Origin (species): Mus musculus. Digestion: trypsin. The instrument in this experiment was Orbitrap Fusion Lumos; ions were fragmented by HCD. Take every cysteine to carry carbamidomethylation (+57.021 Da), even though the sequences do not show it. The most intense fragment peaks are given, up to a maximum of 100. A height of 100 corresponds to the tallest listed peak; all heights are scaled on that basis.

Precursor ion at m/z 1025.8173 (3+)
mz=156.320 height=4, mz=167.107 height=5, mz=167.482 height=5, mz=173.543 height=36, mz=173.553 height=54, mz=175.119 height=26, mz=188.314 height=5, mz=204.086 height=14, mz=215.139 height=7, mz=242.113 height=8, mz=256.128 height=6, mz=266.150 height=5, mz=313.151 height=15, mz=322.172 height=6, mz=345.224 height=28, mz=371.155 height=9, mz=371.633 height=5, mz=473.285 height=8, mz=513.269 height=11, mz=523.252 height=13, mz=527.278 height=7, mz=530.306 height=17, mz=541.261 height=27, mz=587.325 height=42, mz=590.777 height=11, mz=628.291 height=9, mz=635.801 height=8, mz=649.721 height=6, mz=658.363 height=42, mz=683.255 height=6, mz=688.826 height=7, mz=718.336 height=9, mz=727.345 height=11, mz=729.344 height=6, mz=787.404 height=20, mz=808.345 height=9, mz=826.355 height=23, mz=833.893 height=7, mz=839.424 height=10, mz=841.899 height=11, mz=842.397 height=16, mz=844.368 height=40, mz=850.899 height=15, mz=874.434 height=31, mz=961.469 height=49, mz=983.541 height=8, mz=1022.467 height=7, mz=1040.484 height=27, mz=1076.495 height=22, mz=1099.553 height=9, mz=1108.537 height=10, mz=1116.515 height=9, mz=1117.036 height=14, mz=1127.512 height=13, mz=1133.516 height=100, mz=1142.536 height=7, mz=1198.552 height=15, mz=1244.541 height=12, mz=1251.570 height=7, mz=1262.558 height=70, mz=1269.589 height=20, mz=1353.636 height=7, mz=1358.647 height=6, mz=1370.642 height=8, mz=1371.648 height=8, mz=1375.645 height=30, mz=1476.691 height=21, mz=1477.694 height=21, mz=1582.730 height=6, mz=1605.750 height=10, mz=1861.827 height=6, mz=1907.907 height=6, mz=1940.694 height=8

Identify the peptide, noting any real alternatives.
GPSEGISSEPVSAATTQTLEGDSSEAGGQGIR, almost certain, 99%

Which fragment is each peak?
175.119 y1, 215.139 TL internal, 242.113 b3, 345.224 y3, 371.155 b4, 473.285 y4, 513.269 a6, 523.252 b6-H2O, 527.278 PVSAAT internal, 530.306 y5, 541.261 b6, 587.325 y6, 628.291 b7, 658.363 y7, 787.404 y8, 826.355 b9-H2O, 844.368 b9, 874.434 y9, 961.469 y10, 1040.484 b11, 1076.495 y11, 1127.512 b12, 1133.516 y12, 1198.552 b13, 1244.541 y13-H2O, 1262.558 y13, 1269.589 b14, 1370.642 b15, 1371.648 b15 isotope, 1375.645 y14, 1476.691 y15, 1477.694 y15 isotope, 1582.730 b17-NH3

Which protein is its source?
G-protein coupled receptor 84 (Gpr84, Q8CIM5), residues 249 to 280.

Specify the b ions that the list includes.
b3, b4, b6, b7, b9, b11, b12, b13, b14 and b15.

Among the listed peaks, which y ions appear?
y1, y3, y4, y5, y6, y7, y8, y9, y10, y11, y12, y13, y14 and y15.